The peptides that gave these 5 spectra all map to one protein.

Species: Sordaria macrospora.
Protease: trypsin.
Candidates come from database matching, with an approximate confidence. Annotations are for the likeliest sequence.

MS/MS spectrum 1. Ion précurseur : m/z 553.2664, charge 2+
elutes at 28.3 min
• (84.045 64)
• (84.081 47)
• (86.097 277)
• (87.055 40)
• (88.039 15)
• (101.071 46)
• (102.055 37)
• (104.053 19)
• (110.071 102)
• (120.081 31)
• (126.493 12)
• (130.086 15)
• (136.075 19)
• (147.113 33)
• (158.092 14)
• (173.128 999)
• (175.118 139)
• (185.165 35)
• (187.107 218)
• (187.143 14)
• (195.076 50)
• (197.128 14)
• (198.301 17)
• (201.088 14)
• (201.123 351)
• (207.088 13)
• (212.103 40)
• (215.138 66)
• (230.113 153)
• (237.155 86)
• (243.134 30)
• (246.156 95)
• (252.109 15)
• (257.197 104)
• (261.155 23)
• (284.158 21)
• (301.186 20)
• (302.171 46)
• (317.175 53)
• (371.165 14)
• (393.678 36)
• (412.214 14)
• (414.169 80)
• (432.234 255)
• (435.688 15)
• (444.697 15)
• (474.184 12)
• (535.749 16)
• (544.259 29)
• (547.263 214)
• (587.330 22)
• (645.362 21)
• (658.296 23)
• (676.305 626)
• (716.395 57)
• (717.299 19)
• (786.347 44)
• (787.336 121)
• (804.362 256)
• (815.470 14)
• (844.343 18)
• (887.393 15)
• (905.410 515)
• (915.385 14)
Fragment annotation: 84.05 E-H2O immonium; 86.10 L/I immonium; 88.04 D immonium; 101.07 Q immonium; 102.06 E immonium; 158.09 y1-NH3; 173.13 a2; 175.12 y1; 187.14 int LT-CO; 197.13 int LT-H2O; 201.12 b2; 212.10 int TQ-H2O; 215.14 int LT; 230.11 int TQ; 246.16 y2; 284.16 b3-H2O; 302.17 b3; 393.68 y6-H2O²⁺; 412.21 b4-H2O; 432.23 y3; 444.70 y7-NH3²⁺; 474.18 int TQED; 544.26 prec-H2O²⁺; 547.26 y4; 658.30 y5-H2O; 676.31 y5; 786.35 y6-H2O; 787.34 y6-NH3; 804.36 y6; 887.39 y7-H2O; 905.41 y7
Assignment: SLTQEDWAR (high)

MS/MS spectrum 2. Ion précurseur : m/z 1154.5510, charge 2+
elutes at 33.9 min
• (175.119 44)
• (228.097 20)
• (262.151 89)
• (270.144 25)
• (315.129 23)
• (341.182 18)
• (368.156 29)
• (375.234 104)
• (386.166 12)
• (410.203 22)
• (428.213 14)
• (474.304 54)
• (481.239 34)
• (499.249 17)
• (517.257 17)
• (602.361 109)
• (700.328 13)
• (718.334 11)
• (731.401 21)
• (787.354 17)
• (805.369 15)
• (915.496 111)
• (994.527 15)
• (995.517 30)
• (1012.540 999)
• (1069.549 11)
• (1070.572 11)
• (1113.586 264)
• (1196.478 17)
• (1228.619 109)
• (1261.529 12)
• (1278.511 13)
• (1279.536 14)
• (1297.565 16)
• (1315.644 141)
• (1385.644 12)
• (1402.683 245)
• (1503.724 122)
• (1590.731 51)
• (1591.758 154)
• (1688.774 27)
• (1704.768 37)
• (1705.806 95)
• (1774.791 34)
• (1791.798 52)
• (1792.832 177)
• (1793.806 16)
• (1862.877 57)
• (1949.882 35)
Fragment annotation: 175.12 y1; 262.15 y2; 270.14 b3-H2O; 341.18 b4-H2O; 375.23 y3; 428.21 b5-H2O; 474.30 y4; 499.25 b6-H2O; 517.26 b6; 602.36 y5; 700.33 b8-H2O; 718.33 b8; 731.40 y6; 787.35 b9-H2O; 805.37 b9; 915.50 y8; 994.53 y9-H2O; 995.52 y9-NH3; 1012.54 y9; 1113.59 y10; 1228.62 y11; 1279.54 b14-NH3; 1315.64 y12; 1385.64 y13-NH3; 1402.68 y13; 1503.72 y14; 1590.73 y15; 1774.79 y17-NH3; 1862.88 y18; 1949.88 y19
Assignment: LSSASASNSTSSDTPPSEQVLSR (high)

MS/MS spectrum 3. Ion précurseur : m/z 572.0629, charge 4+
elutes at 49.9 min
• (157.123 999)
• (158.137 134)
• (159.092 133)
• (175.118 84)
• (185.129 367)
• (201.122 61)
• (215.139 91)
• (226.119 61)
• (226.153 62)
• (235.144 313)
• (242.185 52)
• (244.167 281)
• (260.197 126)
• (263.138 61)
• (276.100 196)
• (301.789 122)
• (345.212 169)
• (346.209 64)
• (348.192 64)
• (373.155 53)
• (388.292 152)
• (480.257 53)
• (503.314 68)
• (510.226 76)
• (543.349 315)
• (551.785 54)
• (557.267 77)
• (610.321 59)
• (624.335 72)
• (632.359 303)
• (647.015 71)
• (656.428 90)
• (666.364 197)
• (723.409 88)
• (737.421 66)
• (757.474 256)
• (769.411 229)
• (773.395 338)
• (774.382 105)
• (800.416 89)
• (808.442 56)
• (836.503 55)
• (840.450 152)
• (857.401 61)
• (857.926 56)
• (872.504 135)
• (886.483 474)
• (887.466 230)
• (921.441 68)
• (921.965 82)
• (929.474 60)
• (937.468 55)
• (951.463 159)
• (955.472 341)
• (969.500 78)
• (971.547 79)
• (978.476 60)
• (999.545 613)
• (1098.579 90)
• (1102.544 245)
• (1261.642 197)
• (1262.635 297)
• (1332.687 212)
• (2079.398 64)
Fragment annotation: 185.13 b2; 242.19 y2-H2O; 260.20 y2; 348.19 b3; 388.29 y3; 503.31 y4; 510.23 int HEDK; 551.79 y9²⁺; 632.36 y5; 769.41 y6; 840.45 y7; 937.47 y8-H2O; 955.47 y8; 1098.58 y19-H2O²⁺; 1102.54 y9
Assignment: AIYVARPGELLFDAHEDKIK (high)
Apparently also in the isolation window: GPAM[Oxidation]LADGTQTIVVTPK, charge 3, m/z 572.31; its peaks: 226.12 b3; 244.17 y2; 345.21 y3; 373.16 b4; 543.35 y5; 656.43 y6; 757.47 y7

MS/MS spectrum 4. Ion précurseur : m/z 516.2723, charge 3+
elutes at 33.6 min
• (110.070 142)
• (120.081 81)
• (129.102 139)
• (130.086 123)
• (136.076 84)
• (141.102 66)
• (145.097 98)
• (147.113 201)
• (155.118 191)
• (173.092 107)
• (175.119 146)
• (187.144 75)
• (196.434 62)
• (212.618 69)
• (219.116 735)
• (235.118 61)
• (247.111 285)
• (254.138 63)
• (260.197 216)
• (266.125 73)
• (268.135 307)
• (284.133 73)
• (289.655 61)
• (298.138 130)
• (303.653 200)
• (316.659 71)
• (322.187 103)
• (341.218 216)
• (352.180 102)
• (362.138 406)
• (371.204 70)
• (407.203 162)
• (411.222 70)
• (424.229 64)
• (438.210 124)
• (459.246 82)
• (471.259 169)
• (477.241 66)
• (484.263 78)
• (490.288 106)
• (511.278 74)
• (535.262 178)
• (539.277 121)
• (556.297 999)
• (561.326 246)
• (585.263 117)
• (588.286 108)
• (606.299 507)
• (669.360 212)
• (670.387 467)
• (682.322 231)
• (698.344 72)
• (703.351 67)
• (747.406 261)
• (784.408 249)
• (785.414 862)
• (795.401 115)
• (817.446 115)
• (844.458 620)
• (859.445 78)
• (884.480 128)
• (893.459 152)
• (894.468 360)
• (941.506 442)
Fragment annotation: 110.07 H immonium; 129.10 y1-H2O; 130.09 y1-NH3; 141.10 a2; 147.11 y1; 260.20 y2; 268.14 b5²⁺; 303.65 b6²⁺; 352.18 b7²⁺; 407.20 b4; 438.21 int ATHQ; 471.26 y8²⁺; 490.29 y4; 535.26 b5; 561.33 y5; 585.26 int PWATE; 588.29 b6-H2O; 606.30 b6; 682.32 int PPWATE; 703.35 b7; 747.41 y6; 844.46 y7; 941.51 y8
Assignment: PATHQAPPWATEIK (high)

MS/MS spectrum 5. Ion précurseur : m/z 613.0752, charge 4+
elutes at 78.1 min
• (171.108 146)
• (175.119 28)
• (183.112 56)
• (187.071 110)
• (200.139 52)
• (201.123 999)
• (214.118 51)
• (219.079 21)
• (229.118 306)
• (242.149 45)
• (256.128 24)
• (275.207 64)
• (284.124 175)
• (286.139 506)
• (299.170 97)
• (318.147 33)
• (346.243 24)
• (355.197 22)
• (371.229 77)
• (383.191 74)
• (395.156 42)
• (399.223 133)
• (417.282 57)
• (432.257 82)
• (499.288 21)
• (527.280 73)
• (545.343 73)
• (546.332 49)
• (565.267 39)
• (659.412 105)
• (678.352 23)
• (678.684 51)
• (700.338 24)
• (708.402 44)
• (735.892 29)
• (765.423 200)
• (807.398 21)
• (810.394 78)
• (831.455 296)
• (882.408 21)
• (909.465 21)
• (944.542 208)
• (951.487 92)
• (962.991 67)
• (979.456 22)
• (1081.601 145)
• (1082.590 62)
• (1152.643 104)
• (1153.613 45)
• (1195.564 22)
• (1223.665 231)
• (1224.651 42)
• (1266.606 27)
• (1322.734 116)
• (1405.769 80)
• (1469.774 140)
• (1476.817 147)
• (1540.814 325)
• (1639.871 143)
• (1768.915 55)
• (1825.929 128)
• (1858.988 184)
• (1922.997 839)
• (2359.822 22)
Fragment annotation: 187.07 int GE; 200.14 int AK; 201.12 a2; 219.08 int AM[Oxidation]; 229.12 b2; 242.15 int LQ; 275.21 y2; 284.12 int PGE; 286.14 b3; 299.17 int GLQ; 318.15 int VAM[Oxidation]; 346.24 y3; 371.23 a4; 383.19 int PGEV; 399.22 b4; 417.28 y4; 499.29 a5; 527.28 b5; 546.33 y5; 659.41 y6; 810.39 b8; 831.46 y8; 909.47 b9; 944.54 y9; 1081.60 y10; 1082.59 y21²⁺; 1152.64 y11; 1223.67 y12; 1322.73 y13; 1405.77 y14-CH4SO; 1469.77 y14; 1476.82 y15-CH4SO; 1540.81 y15; 1639.87 y16; 1768.92 y17; 1825.93 y18; 1858.99 y19-CH4SO; 1923.00 y19
Assignment: DLGLQPGEVAM[Oxidation]VAAHLGDLEAAKK (high)

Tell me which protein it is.
Haloacid dehalogenase (SMACR_03106, A0A8S8ZY02).

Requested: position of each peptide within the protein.
PATHQAPPWATEIK (2-15), LSSASASNSTSSDTPPSEQVLSR (44-66), SLTQEDWAR (69-77), DLGLQPGEVAMVAAHLGDLEAAKK (211-234), AIYVARPGELLFDAHEDKIK (239-258).

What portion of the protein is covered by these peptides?
The peptides cover 90 of the 297 residues, i.e. 30%.